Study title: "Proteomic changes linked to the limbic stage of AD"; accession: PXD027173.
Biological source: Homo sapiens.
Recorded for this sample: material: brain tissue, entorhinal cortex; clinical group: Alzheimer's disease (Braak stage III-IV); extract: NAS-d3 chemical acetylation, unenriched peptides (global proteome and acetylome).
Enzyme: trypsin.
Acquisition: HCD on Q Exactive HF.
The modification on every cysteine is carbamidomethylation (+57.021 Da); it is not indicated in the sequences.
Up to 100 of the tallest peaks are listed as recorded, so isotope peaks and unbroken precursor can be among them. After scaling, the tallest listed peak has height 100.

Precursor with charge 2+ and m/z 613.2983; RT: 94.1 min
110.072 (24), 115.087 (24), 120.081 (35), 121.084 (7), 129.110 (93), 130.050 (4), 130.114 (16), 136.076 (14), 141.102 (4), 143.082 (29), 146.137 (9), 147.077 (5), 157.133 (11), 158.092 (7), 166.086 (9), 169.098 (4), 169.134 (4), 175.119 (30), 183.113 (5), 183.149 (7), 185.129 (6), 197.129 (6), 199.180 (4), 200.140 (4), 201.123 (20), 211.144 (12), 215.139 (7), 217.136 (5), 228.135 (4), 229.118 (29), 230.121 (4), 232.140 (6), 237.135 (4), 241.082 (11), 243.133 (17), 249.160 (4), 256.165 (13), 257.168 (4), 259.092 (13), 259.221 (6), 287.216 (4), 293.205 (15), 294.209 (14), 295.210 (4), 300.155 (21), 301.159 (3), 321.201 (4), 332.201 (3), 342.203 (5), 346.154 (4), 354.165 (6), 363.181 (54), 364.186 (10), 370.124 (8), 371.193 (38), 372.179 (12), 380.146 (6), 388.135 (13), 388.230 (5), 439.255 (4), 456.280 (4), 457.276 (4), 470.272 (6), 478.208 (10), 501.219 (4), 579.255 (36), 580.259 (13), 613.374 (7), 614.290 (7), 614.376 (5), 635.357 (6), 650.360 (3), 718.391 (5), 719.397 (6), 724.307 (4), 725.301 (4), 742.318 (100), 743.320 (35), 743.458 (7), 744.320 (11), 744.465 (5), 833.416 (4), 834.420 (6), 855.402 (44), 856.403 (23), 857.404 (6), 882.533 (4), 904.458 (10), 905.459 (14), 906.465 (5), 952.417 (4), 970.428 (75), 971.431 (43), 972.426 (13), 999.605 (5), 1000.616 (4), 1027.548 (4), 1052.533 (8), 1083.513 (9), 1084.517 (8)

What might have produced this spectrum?
#1 AAIDIYTDMGR (0.99)

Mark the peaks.
115.087 (a2) | 136.076 (imm Y) | 143.082 (b2) | 157.133 (AI-CO internal) | 158.092 (y1-NH3) | 175.119 (y1) | 185.129 (AI internal) | 201.123 (ID-CO internal) | 229.118 (ID internal) | 230.121 (ID internal+i) | 232.140 (y2) | 256.165 (b3) | 257.168 (b3+i) | 300.155 (AID internal) | 301.159 (AID internal+i) | 342.203 (IDI internal) | 346.154 (y3-NH3) | 363.181 (y3) | 364.186 (y3+i) | 371.193 (b4) | 380.146 (YTD internal) | 478.208 (y4) | 579.255 (y5) | 580.259 (y5+i) | 724.307 (y6-H2O) | 742.318 (y6) | 743.320 (y6+i) | 744.320 (y6+2i) | 855.402 (y7) | 856.403 (y7+i) | 857.404 (y7+2i) | 952.417 (y8-H2O) | 970.428 (y8) | 971.431 (y8+i) | 972.426 (y8+2i) | 1083.513 (y9) | 1084.517 (y9+i)

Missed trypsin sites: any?
Zero missed sites.

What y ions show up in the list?
y1, y2, y3, y4, y5, y6, y7, y8 and y9.

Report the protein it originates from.
Beta-soluble NSF attachment protein (NAPB, Q9H115), residues 106 to 116.

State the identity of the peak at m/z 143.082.
The m/z 143.082 peak is b2, meaning the first 2 residues (AA), charge 1+.